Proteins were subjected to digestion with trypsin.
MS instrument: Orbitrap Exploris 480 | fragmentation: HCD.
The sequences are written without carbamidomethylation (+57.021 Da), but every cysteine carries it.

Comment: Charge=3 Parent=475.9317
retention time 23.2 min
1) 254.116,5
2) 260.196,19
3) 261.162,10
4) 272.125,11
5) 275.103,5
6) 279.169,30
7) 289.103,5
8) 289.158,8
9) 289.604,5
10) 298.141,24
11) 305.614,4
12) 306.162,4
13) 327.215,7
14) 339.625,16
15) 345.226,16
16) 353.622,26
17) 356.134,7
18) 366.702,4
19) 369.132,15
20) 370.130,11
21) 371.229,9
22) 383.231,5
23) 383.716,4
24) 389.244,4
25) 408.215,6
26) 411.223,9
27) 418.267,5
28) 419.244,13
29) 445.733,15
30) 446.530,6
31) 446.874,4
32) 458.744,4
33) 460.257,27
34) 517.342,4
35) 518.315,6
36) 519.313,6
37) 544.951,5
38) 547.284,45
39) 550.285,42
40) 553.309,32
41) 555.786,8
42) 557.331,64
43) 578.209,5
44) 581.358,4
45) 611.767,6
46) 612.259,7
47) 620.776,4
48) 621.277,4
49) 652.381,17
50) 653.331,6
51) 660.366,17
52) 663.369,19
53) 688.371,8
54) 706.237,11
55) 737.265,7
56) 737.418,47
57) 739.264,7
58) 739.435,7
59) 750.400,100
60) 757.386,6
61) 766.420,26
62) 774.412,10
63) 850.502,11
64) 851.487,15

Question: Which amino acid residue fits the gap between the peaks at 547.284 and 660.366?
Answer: Measured gap 113.082 versus residue mass 113.084: a match to leucine or isoleucine (L/I).

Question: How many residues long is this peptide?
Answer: A total of 13 residues.

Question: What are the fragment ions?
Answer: 345.226 y3 +VAR | 460.257 y4 +D | 547.284 y5 +S | 660.366 y6 +L | 774.412 y7 +N | 550.285 y10(2+) +PEV | 327.215 b3 +GRL | 553.309 b5 +PE | 652.381 b6 +V | 766.420 b7 +N | 383.716 b7(2+) | 757.386 y7-17

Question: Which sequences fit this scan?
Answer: GRLPEVNLSDVAR 0.99

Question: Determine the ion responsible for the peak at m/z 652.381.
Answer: Identity of m/z 652.381: b6 - the first 6 residues (GRLPEV), charge 1+.

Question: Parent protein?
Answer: Transcriptional regulator, AraC family (MXAN_0631, Q1DEM4), residues 132 to 144.